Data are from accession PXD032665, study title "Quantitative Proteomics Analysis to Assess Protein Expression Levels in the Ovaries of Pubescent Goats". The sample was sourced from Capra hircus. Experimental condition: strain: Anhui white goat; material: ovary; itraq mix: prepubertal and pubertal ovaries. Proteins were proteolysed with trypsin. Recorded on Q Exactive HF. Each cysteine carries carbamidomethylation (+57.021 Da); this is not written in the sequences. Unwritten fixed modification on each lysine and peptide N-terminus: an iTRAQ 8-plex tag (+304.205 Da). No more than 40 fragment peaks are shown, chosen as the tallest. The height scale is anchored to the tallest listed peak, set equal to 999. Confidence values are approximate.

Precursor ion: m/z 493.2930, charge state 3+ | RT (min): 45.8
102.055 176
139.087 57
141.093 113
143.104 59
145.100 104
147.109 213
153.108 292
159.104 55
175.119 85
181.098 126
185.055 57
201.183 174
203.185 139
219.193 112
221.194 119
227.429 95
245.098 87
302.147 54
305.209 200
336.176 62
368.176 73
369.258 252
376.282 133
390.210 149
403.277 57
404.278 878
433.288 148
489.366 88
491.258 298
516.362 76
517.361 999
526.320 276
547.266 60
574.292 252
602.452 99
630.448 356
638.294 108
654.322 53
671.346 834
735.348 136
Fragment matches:
m/z 175.119: y_1 +R
m/z 390.210: y_4 +AGS
m/z 491.258: y_5 +T
m/z 638.294: y_6 +M(ox)
m/z 735.348: y_7 +P
m/z 368.176: y_7++
m/z 404.278: b_1 +V
m/z 517.361: b_2 +L
m/z 630.448: b_3 +L
m/z 302.147: y_3-NH3
m/z 574.292: y_6-CH4SO
m/z 671.346: y_7-CH4SO
m/z 336.176: y_7-CH4SO++
m/z 376.282: a_1
m/z 489.366: a_2
m/z 602.452: a_3
m/z 245.098: internal PM(ox)
Shortlist: {"VLLIPM(ox)TAGSR": "99%"}
Chemical formula: C58[13C]7H116N17[15N]O18S | Mass error: -4.7 ppm | Matched intensity: 61% | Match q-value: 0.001 | Organism: Capra hircus | Neutral mass: 1476.857 Da